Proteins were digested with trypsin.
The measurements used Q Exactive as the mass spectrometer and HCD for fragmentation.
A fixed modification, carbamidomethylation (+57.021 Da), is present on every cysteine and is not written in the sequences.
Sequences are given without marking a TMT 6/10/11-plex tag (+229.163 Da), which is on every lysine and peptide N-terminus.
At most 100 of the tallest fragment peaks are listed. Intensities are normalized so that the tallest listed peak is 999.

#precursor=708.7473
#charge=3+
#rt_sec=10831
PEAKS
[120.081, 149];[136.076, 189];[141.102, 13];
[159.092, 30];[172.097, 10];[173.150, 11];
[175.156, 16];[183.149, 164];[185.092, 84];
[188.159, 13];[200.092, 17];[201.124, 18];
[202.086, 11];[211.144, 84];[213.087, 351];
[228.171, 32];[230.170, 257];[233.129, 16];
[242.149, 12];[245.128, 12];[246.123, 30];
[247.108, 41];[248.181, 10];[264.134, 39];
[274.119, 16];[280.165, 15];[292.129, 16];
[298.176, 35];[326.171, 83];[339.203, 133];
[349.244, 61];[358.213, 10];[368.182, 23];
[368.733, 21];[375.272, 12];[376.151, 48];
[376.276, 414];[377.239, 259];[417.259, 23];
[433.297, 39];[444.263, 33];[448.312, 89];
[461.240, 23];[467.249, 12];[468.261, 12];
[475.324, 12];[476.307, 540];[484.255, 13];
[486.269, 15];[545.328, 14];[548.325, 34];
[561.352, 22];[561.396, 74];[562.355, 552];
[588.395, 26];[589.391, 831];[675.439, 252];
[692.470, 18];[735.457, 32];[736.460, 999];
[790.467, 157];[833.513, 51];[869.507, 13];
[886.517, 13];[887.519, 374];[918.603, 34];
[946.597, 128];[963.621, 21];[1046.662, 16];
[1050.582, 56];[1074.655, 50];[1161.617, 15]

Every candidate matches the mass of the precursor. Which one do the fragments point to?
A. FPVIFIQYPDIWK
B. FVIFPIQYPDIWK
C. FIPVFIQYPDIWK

It is B, FVIFPIQYPDIWK. b and y ion matches: 11 for A, 14 for B and 11 for C.

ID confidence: 99%
Identified fragments:
| m/z | ion |
|---|---|
| 376.276 | y1 |
| 562.355 | y2 |
| 675.439 | y3 |
| 790.467 | y4 |
| 887.519 | y5 |
| 444.263 | y5(2+) |
| 1050.582 | y6 |
| 377.239 | b1 |
| 476.307 | b2 |
| 589.391 | b3 |
| 736.460 | b4 |
| 833.513 | b5 |
| 946.597 | b6 |
| 1074.655 | b7 |
| 545.328 | y2-NH3 |
| 869.507 | y5-H2O |
| 1161.617 | y7-NH3 |
| 349.244 | a1 |
| 448.312 | a2 |
| 561.396 | a3 |
| 918.603 | a6 |
| 1046.662 | a7 |
| 183.149 | int PI-CO |
| 185.092 | int PD-CO |
| 211.144 | int PI |
| 213.087 | int PD |
| 242.149 | int IQ |
| 245.128 | int FP |
| 264.134 | int QY-CO |
| 292.129 | int QY |
| 326.171 | int PDI |
| 339.203 | int PIQ |
| 358.213 | int IFP |
| 376.151 | int YPD |
| 486.269 | int FPIQ |
| 120.081 | imm. F |
| 136.076 | imm. Y |
| 159.092 | imm. W |
| 230.170 | intact tag |